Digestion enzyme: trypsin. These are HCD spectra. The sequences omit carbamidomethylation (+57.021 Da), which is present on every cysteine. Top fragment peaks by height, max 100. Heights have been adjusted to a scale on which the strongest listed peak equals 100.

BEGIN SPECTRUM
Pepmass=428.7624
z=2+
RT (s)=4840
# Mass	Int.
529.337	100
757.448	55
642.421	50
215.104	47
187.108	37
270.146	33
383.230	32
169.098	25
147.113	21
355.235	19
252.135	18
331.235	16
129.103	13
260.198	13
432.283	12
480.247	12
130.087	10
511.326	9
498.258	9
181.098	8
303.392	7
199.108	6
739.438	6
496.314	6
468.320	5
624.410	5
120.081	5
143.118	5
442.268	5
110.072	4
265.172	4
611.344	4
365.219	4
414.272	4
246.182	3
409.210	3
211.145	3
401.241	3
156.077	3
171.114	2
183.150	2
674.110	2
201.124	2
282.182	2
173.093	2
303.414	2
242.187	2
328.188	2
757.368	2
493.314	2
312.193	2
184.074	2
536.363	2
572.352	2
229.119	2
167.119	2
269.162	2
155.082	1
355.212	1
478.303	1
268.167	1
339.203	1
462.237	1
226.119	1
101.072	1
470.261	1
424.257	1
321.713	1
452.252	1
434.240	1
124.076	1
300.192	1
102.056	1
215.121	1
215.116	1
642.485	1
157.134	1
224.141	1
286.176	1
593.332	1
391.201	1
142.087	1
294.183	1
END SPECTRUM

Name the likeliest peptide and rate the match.
1. VDLPTAIK, probability 0.99

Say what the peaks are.
y5 529.337
y7 757.448
y6 642.421
b2 215.104
a2 187.108
internal PTA 270.146
internal LPTA 383.230
y1 147.113
internal PTA-H2O 252.135
y3 331.235
y1-H2O 129.103
y2 260.198
y4 432.283
y1-NH3 130.087
y5-H2O 511.326
internal PT-H2O 181.098
internal PT 199.108
y7-H2O 739.438
y6-H2O 624.410
y5 2+ 265.172
y4-H2O 414.272
internal LP 211.145
internal PT-CO 171.114
internal LP-CO 183.150
internal DL-CO 201.124
internal TA 173.093
y2-H2O 242.187
b3 328.188
internal LPT 312.193
internal DL 229.119
internal TA-H2O 155.082
internal TAI-H2O 268.167
y6 2+ 321.713
a3 300.192
internal TAI 286.176
internal LPT-H2O 294.183

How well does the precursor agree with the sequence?
The expected m/z is 428.7606, making the error +4.3 ppm.

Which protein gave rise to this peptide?
aldehyde dehydrogenase (NAD(+)) (Q4QPQ0), residues 183 to 190 (other genes whose proteins hold it: 2).

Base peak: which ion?
The signal at m/z 529.337 corresponds to y5, namely the last 5 residues (PTAIK), charge 1+.

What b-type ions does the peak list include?
b2 and b3.